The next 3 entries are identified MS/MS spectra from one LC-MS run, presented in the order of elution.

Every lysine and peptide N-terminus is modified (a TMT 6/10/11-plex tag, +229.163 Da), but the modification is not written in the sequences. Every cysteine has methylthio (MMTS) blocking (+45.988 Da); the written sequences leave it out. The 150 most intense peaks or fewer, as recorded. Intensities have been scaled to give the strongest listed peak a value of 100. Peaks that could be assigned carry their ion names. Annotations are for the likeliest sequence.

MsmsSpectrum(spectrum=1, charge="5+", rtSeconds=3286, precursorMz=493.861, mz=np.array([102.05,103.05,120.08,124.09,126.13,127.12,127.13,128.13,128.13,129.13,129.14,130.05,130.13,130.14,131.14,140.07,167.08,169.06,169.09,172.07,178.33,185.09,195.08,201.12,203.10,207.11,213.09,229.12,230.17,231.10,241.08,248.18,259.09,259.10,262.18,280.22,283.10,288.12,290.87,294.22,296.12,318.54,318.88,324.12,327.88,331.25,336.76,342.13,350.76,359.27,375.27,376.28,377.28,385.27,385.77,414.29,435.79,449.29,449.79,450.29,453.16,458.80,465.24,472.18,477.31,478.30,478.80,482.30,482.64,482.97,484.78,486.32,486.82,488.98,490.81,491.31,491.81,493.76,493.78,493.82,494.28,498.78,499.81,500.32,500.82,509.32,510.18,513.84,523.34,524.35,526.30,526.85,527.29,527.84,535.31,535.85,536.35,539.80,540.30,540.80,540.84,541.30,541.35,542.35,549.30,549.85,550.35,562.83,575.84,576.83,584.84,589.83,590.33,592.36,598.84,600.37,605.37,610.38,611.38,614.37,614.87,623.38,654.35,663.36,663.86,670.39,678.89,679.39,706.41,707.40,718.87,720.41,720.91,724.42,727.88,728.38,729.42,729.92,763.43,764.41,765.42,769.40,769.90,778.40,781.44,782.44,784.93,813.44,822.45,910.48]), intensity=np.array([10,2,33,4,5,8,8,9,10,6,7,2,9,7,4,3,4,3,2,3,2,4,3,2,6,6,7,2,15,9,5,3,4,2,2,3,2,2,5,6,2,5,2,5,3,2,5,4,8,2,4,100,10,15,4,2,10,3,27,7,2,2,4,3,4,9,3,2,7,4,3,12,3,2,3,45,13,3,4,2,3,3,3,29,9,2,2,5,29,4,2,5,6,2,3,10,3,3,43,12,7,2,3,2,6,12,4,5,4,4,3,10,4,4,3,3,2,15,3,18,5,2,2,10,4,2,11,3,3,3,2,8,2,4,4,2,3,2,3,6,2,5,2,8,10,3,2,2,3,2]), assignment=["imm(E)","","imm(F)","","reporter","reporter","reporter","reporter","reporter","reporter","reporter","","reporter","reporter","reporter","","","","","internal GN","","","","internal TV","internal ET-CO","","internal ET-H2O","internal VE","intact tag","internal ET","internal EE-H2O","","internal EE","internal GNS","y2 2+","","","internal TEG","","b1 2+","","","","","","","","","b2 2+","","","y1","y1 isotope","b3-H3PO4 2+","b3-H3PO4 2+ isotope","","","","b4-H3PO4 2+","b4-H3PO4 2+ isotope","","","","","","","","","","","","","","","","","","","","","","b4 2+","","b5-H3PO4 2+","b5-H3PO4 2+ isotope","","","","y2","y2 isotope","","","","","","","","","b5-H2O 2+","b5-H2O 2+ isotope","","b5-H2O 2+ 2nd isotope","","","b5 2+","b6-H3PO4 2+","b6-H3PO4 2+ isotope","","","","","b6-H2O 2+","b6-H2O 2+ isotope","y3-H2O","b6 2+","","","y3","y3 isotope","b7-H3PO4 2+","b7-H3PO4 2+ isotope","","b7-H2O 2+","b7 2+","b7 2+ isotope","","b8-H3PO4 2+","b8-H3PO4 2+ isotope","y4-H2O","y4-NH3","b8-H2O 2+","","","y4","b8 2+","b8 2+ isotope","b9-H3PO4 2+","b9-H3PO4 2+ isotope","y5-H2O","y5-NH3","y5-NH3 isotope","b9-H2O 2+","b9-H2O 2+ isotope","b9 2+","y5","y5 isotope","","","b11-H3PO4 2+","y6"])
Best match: KLS(ph)ETVEETEGNSFK, probability 99%
Bond coverage: 13 of 14
Stretches of unproven order: S3-E4

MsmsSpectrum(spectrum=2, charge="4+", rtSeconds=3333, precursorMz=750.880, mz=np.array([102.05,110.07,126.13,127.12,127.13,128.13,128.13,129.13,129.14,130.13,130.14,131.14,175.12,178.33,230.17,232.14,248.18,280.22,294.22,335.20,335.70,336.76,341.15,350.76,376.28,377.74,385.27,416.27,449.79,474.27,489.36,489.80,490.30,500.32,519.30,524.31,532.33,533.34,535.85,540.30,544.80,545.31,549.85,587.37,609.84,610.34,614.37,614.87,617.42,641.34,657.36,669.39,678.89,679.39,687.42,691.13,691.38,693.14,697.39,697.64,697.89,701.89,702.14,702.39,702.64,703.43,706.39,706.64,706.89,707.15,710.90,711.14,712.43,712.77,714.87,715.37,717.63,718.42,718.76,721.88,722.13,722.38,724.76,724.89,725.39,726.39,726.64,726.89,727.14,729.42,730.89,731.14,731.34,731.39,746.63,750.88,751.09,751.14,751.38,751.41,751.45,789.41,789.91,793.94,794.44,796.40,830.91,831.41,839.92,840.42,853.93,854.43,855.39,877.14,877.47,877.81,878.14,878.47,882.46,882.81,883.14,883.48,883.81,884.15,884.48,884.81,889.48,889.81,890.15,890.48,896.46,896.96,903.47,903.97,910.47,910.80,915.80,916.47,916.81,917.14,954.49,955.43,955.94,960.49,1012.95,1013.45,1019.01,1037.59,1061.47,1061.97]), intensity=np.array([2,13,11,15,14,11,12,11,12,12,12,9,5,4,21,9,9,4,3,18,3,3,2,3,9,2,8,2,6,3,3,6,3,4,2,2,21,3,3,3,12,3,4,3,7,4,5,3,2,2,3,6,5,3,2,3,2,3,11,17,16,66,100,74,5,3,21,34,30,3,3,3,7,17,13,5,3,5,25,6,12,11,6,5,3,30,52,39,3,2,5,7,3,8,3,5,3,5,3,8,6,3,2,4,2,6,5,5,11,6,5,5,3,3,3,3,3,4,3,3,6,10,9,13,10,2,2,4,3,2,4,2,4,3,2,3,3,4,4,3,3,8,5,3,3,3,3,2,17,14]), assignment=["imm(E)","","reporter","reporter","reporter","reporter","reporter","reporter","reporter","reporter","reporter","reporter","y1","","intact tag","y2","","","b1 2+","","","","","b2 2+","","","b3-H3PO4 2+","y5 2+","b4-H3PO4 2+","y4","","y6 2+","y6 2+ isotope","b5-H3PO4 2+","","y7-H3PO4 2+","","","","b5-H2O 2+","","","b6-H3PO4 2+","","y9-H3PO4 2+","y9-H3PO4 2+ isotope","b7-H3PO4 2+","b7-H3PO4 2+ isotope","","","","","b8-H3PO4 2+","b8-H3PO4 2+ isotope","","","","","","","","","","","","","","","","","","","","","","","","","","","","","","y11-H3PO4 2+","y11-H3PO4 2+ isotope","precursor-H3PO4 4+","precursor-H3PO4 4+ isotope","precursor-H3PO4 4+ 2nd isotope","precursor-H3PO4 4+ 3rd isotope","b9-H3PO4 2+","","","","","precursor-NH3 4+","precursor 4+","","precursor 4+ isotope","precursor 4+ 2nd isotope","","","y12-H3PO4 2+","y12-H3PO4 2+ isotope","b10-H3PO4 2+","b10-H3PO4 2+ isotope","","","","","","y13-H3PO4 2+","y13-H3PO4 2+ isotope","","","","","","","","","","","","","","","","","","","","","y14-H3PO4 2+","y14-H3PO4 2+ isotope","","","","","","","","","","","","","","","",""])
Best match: KLS(ph)ETVEETEGNS(ph)FKLEGR, probability 90%
Bond coverage: 7 of 18
Stretches of unproven order: S3-S13, L16-E17

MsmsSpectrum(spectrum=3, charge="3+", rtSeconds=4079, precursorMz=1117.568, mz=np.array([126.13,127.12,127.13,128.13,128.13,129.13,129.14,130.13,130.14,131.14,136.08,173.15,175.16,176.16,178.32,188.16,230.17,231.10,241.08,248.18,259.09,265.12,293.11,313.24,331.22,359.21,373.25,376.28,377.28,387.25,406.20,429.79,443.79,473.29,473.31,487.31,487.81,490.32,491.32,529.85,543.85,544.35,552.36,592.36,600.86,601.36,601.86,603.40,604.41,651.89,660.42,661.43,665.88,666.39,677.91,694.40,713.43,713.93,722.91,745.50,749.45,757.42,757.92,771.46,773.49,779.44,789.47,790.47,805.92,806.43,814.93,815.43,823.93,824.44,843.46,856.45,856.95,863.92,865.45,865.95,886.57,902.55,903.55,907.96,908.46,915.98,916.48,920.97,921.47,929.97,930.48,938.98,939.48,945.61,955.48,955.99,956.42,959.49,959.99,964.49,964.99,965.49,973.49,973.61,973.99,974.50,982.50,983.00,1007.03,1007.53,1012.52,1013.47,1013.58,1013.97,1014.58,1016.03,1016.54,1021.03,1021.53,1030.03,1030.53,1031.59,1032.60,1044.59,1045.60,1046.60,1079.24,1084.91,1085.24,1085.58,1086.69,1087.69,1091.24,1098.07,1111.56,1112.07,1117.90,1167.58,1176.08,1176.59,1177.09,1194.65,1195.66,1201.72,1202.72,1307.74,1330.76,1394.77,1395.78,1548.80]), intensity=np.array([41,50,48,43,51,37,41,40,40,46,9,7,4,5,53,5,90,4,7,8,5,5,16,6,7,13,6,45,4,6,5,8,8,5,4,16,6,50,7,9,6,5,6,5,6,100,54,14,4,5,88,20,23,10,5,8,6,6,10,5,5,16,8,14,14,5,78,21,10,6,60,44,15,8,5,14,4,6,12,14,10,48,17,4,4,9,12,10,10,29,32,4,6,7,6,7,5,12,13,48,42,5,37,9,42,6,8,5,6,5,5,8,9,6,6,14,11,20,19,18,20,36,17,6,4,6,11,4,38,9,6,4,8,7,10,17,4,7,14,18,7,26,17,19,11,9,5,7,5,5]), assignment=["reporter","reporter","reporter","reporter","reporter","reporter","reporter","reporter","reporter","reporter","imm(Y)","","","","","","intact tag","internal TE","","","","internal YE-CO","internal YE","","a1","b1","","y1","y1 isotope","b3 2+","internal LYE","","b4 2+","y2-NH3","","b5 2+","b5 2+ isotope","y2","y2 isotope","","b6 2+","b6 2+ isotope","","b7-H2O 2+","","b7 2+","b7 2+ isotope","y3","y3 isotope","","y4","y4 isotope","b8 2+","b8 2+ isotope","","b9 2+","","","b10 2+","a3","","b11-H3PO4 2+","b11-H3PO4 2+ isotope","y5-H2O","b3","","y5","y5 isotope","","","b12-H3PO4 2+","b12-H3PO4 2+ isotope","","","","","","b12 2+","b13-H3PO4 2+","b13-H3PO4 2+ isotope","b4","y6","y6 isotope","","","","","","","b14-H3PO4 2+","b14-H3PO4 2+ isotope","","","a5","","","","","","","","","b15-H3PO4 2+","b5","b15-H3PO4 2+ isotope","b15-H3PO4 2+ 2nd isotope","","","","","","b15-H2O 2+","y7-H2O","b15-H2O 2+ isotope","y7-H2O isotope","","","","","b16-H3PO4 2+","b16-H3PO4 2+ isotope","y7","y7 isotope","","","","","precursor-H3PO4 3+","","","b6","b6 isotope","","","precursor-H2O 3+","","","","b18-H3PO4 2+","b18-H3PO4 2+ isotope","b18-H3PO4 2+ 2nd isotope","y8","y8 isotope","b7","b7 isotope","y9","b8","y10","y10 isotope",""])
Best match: EGKLSLDEGGS(ph)DTESLYEIEGLNK, probability 85%; or EGKLSLDEGGSDT(ph)ESLYEIEGLNK, probability 10%
Bond coverage: 20 of 23
Stretches of unproven order: G2-K3, S11-D12, T13-E14

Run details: Taxonomy: Mus musculus. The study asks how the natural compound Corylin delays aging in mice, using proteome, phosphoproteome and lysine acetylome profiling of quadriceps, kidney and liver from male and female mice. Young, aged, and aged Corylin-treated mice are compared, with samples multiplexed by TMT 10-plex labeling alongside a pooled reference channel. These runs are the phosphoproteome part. Conditions of this sample: strain: C57BL/6J; material: quadriceps muscle; extract: TiO2 phosphopeptide enrichment (acetyl-lysine flow-through); sex: male; mixed groups: young, aged, aged + Corylin, pooled reference. Peptides were produced with trypsin as the protease. Acquisition instrument: Orbitrap Fusion Lumos.